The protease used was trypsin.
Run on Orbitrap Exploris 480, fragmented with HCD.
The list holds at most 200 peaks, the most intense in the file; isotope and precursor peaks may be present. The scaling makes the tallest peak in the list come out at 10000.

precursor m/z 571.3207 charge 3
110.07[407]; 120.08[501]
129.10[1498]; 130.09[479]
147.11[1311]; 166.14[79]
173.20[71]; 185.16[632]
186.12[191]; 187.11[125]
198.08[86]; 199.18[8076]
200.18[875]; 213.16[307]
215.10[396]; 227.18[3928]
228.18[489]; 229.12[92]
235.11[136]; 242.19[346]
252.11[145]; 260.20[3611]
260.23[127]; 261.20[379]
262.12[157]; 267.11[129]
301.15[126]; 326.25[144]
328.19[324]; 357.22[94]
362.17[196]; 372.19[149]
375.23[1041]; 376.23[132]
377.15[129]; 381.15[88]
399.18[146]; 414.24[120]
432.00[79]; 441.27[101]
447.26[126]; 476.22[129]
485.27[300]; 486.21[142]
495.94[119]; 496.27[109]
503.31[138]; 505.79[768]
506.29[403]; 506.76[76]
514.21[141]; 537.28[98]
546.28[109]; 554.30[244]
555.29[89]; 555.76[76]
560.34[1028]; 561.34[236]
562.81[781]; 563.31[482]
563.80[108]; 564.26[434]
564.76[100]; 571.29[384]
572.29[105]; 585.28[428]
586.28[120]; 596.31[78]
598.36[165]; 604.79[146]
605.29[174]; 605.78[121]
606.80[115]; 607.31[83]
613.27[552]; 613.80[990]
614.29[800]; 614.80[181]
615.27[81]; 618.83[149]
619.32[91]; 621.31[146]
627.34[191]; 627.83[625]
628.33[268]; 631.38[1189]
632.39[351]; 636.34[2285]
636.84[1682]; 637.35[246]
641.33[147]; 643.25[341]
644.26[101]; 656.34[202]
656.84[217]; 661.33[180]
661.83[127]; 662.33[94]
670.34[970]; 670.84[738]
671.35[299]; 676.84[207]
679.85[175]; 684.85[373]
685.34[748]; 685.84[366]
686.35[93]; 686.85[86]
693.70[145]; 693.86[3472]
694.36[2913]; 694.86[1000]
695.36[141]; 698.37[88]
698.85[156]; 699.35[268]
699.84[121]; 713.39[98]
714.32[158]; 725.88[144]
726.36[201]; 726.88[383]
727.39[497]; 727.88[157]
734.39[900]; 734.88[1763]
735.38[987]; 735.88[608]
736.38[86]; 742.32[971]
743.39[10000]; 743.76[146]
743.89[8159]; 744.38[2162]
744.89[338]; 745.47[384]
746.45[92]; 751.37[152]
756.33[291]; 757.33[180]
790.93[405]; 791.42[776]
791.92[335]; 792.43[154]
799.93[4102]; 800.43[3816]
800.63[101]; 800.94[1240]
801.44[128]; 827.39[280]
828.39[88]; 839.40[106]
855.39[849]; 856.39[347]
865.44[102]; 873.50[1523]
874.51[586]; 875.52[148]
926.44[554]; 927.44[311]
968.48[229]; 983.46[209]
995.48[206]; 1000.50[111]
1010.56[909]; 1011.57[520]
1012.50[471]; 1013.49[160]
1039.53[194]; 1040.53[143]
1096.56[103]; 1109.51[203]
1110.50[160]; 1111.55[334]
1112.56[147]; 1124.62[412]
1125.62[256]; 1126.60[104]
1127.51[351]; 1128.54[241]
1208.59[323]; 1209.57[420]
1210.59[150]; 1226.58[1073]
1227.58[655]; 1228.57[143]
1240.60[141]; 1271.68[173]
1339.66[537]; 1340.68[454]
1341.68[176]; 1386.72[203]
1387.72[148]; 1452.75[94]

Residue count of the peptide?
15 amino acid residues.

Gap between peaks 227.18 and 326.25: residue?
They sit 99.07 apart, and that matches valine (V) (residue mass 99.07).

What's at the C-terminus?
Lysine [K].

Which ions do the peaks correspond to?
y1 +K	147.11
y2 +L	260.20
y3 +D	375.23
y4 +K	503.31
y5 +G	560.34
y6 +A	631.38
y8 +EL	873.50
y9 +H	1010.56
y9^2	505.79
y10 +N	1124.62
y10^2	562.81
y11 +F	1271.68
y11^2	636.34
y12 +D	1386.72
y12^2	693.86
y13^2 +V	743.39
y14^2 +L	799.93
b2 +IL	227.18
b3 +V	326.25
b4 +D	441.27
b8	968.48
b13	1452.75
b13^2	726.88
y1-H2O	129.10
y1-NH3	130.09
y2-H2O	242.19
y3-H2O	357.22
y10-NH3^2	554.30
y11-H2O^2	627.34
y11-NH3^2	627.83
y12-H2O^2	684.85
y12-NH3^2	685.34
y13-H2O^2	734.39
y13-NH3^2	734.88
y14-H2O^2	790.93
y14-NH3^2	791.42
b11-H2O^2	596.31
a2	199.18
internal LV-CO	185.16
internal GK	186.12
internal VD-CO	187.11
internal LV	213.16
internal VD	215.10
internal DL	229.12
internal NH	252.11
internal FN	262.12
internal GKD	301.15
internal LVD	328.19
internal VDF	362.17
internal AGKD	372.19
internal DFN	377.15
internal NHE	381.15
internal FNH	399.18
internal GKDL	414.24
internal VDFN	476.22
Imm-H	110.07
Imm-F	120.08
a2 iso1	200.18
b2 iso1	228.18
y2 iso1	261.20
y3 iso1	376.23
y9^2 iso1	506.29
y5 iso1	561.34
y11-NH3^2 iso1	628.33
y6 iso1	632.39
y11^2 iso1	636.84
y11^2 iso2	637.35
y12-NH3^2 iso1	685.84
y12^2 iso1	694.36
y12^2 iso2	694.86
y12^2 iso3	695.36
b13^2 iso1	727.39
b13^2 iso2	727.88
y13-NH3^2 iso1	735.38
y13-NH3^2 iso2	735.88
y13-NH3^2 iso3	736.38
y13^2 iso1	743.89
y14-NH3^2 iso1	791.92
y14-NH3^2 iso2	792.43
y14^2 iso1	800.43
y14^2 iso2	800.94
y14^2 iso3	801.44
y8 iso1	874.51
y9 iso1	1011.57
y10 iso1	1125.62
y12 iso1	1387.72

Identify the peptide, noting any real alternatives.
ILVDFNHELAGKDLK
Probability: 0.99

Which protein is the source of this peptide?
peptidylprolyl isomerase (slyD, Q6LZQ2, Methanococcus maripaludis), residues 125 to 139.

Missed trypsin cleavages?
Uncut after K12; total 1.

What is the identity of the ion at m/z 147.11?
Ion y1 is the peak at m/z 147.11: the last residue (K), charge 1+.